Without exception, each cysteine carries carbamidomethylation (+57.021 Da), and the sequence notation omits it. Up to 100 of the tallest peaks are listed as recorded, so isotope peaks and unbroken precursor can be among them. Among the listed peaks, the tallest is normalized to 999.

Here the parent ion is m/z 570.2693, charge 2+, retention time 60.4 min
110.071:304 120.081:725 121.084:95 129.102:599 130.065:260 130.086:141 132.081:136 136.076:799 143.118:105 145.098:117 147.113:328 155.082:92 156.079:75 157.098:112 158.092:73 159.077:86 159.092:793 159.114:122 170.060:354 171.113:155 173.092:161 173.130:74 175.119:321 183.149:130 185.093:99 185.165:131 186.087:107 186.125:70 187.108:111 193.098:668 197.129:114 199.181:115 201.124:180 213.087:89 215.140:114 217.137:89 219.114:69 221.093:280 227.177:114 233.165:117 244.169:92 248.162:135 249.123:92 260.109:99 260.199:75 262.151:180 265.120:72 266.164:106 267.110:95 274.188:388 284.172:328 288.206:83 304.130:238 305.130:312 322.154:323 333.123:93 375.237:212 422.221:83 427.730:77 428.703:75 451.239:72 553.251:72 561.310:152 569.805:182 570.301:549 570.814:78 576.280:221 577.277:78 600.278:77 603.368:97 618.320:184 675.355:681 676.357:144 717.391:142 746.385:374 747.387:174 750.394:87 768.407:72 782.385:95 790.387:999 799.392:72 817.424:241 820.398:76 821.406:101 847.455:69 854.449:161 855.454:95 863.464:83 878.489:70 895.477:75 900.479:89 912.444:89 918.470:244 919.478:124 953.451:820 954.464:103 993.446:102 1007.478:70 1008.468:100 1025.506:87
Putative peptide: WYDNWLSR, probability 0.99
Modified residues: none
Calculated mass: 1138.5196 Da
Precursor error: +3.9 ppm
Intensity explained: 29%
Bonds covered: 7 of 7
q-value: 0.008
Neutral mass: 1138.524 Da
Ion assignments:
175.12 y1
262.15 y2
375.24 y3
561.31 y4
675.36 y5
790.39 y6
953.45 y7
158.09 y1-NH3
322.15 a2
136.08 imm Y
159.09 imm W
676.36 y5 isotope

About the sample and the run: The proteins had been digested by trypsin. The mass spectrometer was Orbitrap Fusion Lumos.